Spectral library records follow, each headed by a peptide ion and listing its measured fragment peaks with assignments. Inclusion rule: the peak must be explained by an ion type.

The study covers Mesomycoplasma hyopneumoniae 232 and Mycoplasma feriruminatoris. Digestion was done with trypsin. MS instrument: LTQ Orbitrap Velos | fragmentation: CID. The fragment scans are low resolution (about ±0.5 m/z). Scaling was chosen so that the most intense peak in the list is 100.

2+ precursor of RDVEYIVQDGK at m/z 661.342
[
    204.11 (18.5%) (y_2)
    301.16 (13.5%) (y_3-H2O)
    319.18 (23.9%) (y_3)
    343.20 (6.1%) (a_3)
    429.29 (20.4%) (y_4-H2O)
    430.26 (26.2%) (y_4-NH3)
    447.24 (14.8%) (y_4)
    500.30 (43.7%) (b_4)
    501.36 (10.3%) (b_4 isotope)
    528.35 (9.9%) (y_5-H2O)
    546.37 (52.3%) (y_5)
    547.42 (8.8%) (y_5 isotope)
    635.37 (19.7%) (a_5)
    776.46 (88.7%) (b_6)
    777.44 (45.5%) (b_6 isotope)
    822.52 (20.3%) (y_7)
    875.49 (100.0%) (b_7)
    876.54 (38.8%) (b_7 isotope)
    1003.56 (45.6%) (b_8)
    1004.58 (19.6%) (b_8 isotope)
    1050.50 (7.4%) (y_9)
    1118.64 (95.5%) (b_9)
    1119.63 (46.9%) (b_9 isotope)
    1165.64 (6.4%) (y_10)
    1175.63 (17.0%) (b_10)
    1176.71 (9.9%) (b_10 isotope)
]
Match confidence: confident, 99%

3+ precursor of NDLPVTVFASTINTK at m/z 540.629
[
    229.97 (21.2%) (b_2)
    343.08 (55.1%) (b_3)
    361.26 (27.2%) (b_7-H2O^2)
    370.28 (8.9%) (b_7^2)
    423.20 (23.5%) (b_4-NH3)
    432.39 (20.8%) (y_8-H2O^2)
    441.27 (39.2%) (y_8^2)
    443.73 (84.2%) (b_8^2)
    475.26 (49.6%) (y_4)
    479.28 (82.0%) (b_9^2)
    564.43 (20.4%) (b_11-H2O^2)
    576.30 (26.1%) (y_5)
    639.51 (57.2%) (y_12^2)
    663.35 (100.0%) (y_6)
    664.35 (11.0%) (y_6 isotope)
    678.01 (27.9%) (b_13-H2O^2)
    687.11 (50.8%) (b_13^2)
    695.98 (37.7%) (y_13^2)
    716.38 (8.0%) (y_7-H2O)
    734.40 (39.5%) (y_7)
    735.35 (10.7%) (y_7 isotope)
    739.35 (74.1%) (b_7)
    740.45 (17.5%) (b_7 isotope)
    868.40 (7.8%) (b_8-H2O)
    881.51 (30.5%) (y_8)
    886.42 (19.7%) (b_8)
]
Match confidence: confident, 99%

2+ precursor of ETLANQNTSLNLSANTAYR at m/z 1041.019
[
    338.28 (5.6%) (y_2)
    510.31 (11.3%) (y_4)
    605.47 (5.7%) (y_11^2)
    624.42 (26.1%) (y_5)
    639.33 (8.0%) (b_6-H2O)
    695.42 (26.9%) (y_6)
    696.45 (5.0%) (y_6 isotope)
    765.44 (5.8%) (y_7-NH3)
    782.47 (100.0%) (y_7)
    783.51 (17.3%) (y_7 isotope)
    834.08 (5.7%) (y_15^2)
    854.42 (10.1%) (b_8-H2O)
    895.48 (38.3%) (y_8)
    896.60 (11.0%) (y_8 isotope)
    925.92 (9.7%) (y_17^2)
    941.47 (5.1%) (b_9-H2O)
    992.60 (11.6%) (y_9-NH3)
    993.58 (5.1%) (y_9-NH3 isotope)
    1009.57 (82.6%) (y_9)
    1010.60 (25.5%) (y_9 isotope)
    1072.59 (5.4%) (b_10)
    1122.68 (29.1%) (y_10)
    1123.79 (7.3%) (y_10 isotope)
    1168.79 (5.7%) (b_11-H2O)
    1209.71 (52.4%) (y_11)
    1210.73 (20.5%) (y_11 isotope)
    1282.76 (21.6%) (b_12-NH3)
    1283.68 (6.4%) (b_12-NH3 isotope)
    1299.77 (14.1%) (b_12)
    1300.73 (6.2%) (b_12 isotope)
    1310.76 (27.2%) (y_12)
    1311.77 (7.3%) (y_12 isotope)
    1407.81 (10.4%) (y_13-NH3)
    1424.81 (23.4%) (y_13)
    1425.75 (10.5%) (y_13 isotope)
    1552.96 (9.9%) (y_14)
    1666.91 (11.8%) (y_15)
    1667.93 (6.4%) (y_15 isotope)
]
Match confidence: confident, 99%